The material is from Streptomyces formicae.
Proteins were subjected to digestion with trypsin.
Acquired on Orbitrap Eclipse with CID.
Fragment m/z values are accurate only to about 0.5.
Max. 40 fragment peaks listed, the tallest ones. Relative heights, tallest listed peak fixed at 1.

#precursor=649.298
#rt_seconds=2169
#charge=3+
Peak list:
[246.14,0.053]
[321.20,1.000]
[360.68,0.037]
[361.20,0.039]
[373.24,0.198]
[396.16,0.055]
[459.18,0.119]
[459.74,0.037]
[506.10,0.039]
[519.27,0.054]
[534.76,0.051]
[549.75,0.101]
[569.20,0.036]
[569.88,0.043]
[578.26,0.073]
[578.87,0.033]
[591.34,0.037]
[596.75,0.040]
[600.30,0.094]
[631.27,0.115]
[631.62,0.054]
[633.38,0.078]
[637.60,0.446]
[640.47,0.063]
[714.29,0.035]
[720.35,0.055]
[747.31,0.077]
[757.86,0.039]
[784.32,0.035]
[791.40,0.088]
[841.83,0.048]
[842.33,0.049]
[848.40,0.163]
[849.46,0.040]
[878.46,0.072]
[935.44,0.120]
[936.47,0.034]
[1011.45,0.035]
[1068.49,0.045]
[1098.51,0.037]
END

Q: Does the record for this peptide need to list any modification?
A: Yes, as follows: a TMTpro tag on the N-terminus.

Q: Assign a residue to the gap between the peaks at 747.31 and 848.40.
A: It works out to 101.09, which fits threonine (T) (residue mass 101.05).

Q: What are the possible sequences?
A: (tmtpro)-GDADGASGYTNNSADAR
Certainty: very high

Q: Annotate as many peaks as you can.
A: 246.14 -> y2, 361.20 -> y3, 459.18 -> b8-H2O²⁺ or b2-H2O, 519.27 -> y5, 534.76 -> y10²⁺, 549.75 -> b9²⁺, 578.26 -> y11²⁺, 591.34 -> b10-H2O²⁺, 600.30 -> b10²⁺, 714.29 -> b12²⁺, 720.35 -> b5, 747.31 -> y7, 757.86 -> b13²⁺, 791.40 -> b6, 841.83 -> b15-H2O²⁺, 848.40 -> y8, 849.46 -> y8 iso1, 878.46 -> b7, 935.44 -> b8, 936.47 -> b8 iso1, 1011.45 -> y9, 1068.49 -> y10, 1098.51 -> b9

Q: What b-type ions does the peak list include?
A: b5, b6, b7, b8, b9, b10, b12 and b13.

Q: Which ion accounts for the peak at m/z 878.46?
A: At m/z 878.46 the ion is b7, which denotes the first 7 residues (GDADGAS), charge 1+.